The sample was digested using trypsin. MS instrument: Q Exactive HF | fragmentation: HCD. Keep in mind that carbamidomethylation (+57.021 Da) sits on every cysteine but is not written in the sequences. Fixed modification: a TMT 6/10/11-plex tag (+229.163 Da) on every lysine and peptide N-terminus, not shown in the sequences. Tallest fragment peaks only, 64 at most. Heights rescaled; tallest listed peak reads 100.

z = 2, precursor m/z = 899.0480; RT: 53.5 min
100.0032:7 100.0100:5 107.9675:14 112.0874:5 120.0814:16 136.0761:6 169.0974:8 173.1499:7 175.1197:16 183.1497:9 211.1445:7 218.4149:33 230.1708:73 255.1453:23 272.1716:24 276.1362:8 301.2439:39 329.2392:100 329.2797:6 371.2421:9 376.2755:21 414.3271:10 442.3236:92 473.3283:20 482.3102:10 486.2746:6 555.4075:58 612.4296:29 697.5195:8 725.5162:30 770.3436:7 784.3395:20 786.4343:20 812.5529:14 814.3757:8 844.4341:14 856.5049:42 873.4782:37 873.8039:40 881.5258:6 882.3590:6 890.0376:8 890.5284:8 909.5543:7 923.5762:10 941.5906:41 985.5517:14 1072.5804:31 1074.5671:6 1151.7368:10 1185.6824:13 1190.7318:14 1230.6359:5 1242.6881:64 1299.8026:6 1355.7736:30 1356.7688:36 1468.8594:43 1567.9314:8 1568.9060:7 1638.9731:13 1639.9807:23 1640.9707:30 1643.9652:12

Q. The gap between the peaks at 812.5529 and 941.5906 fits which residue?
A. The match is glutamate (E): gap 129.0377, residue mass 129.0426.

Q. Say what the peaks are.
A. y1 175.12 | y2 272.17 | y3 371.24 | y7 856.50 | y8 985.55 | y9 1072.58 | y11 1242.69 | y12 1355.77 | y13 1468.86 | b1 329.24 | b2 442.32 | b3 555.41 | b4 612.43 | b5 725.52 | b6 812.55 | b7 941.59 | b9 1151.74 | y2-NH3 255.15 | b7-H2O 923.58 | a1 301.24 | a2 414.33 | a5 697.52 | precursor-H2O^2+ 890.04 | precursor-NH3^2+ 890.53 | internal-PI-CO 183.15 | internal-PI 211.14 | internal-FQ 276.14 | internal-PIFQ 486.27 | R-NH3 immonium 112.09 | F immonium 120.08 | tag ion 230.17 | y12 M+1 1356.77

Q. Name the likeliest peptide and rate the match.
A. {"VLLGLSEPIFQVPR": "confident"}

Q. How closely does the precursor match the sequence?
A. The mass error is +2.9 ppm, as the calculated m/z is 899.0454.

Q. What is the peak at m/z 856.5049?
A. The m/z 856.5049 peak is y7, meaning the last 7 residues (PIFQVPR), charge 1+.

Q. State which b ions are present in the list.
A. b1, b2, b3, b4, b5, b6, b7 and b9.

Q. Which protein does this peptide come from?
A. Mitofusin-1 (Mfn1, Q8R4Z9), residues 544 to 557.